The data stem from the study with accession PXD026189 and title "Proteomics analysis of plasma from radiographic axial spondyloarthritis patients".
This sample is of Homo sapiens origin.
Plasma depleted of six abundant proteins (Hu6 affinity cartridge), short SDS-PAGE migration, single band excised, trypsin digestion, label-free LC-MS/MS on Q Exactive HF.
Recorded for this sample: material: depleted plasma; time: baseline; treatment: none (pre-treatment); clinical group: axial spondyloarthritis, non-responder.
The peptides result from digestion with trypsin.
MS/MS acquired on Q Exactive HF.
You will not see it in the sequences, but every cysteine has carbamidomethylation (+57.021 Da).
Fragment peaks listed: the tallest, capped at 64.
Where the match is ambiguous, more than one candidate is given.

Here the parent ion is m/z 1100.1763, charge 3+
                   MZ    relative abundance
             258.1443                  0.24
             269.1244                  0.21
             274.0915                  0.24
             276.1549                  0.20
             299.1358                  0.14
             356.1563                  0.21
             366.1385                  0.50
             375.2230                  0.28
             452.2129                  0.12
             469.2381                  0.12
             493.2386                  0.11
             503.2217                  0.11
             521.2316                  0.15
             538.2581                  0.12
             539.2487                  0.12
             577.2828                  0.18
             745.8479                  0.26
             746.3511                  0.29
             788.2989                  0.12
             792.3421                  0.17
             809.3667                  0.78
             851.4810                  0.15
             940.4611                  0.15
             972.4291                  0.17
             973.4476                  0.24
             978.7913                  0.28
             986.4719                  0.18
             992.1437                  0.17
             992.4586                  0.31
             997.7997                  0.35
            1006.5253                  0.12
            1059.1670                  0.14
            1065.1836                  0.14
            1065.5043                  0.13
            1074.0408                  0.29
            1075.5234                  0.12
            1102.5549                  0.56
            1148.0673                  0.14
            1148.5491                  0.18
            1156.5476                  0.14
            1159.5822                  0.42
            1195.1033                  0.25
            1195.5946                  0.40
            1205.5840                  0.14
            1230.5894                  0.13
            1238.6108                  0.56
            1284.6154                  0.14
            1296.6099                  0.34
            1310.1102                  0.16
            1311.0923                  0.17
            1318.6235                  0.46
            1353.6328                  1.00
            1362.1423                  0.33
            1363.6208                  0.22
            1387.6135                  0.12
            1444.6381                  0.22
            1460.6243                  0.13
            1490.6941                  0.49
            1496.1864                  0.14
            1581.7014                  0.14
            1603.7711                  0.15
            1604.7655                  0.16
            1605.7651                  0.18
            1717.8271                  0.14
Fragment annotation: 258.1443 is b3+; 276.1549 is y2+; 375.2230 is y3+; 452.2129 is b5-NH3+; 469.2381 is b5+; 538.2581 is b6-H2O+; 539.2487 is b6-NH3+; 577.2828 is y5+; 1363.6208 is y24-NH3++; 1387.6135 is y11+; 1444.6381 is y12+; 1581.7014 is y13+; 1717.8271 is b17+
Shortlist:
#1 SLGPNSCSANGP(ox)GLYLIHGPNLYCYSDVEK (25%)
#2 none of these (75%)